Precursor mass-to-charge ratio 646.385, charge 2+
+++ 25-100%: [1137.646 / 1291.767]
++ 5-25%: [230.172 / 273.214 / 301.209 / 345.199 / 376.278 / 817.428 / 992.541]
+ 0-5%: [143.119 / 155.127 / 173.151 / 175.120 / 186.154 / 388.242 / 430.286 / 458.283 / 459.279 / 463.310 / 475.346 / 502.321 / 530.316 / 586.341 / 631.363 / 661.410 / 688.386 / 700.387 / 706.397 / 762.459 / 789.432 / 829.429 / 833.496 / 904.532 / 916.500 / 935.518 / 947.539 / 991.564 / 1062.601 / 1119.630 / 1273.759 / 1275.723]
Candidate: [+229.1629]-ASAATGEVK[+229.1629] - 99%
Chemical formula: C50[13C]8H100N12[15N]2O18
Intensity explained: 67%
Bond coverage: 8 of 8
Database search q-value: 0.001
Neutral mass: 1290.755 Da
Residues the ladder does not order: none
Annotation: 230.17 = cleaved tag | 273.21 = a1 | 301.21 = b1 | 376.28 = y1 | 388.24 = b2 | 459.28 = b3 | 475.35 = y2 | 502.32 = a4 | 530.32 = b4 | 631.36 = b5 | 661.41 = y4 | 688.39 = b6 | 762.46 = y5 | 789.43 = a7 | 817.43 = b7 | 833.50 = y6 | 904.53 = y7 | 916.50 = b8 | 991.56 = y8 | 1291.77 = precursor

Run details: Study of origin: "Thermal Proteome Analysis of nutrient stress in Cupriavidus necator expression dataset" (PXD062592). Sample from Cupriavidus necator H16. Sample details: strain: H16; material: cells. Proteins were proteolysed with trypsin. Instrument | Q Exactive. Processing: isotope clusters collapsed and converted to charge 1; other peaks left as measured.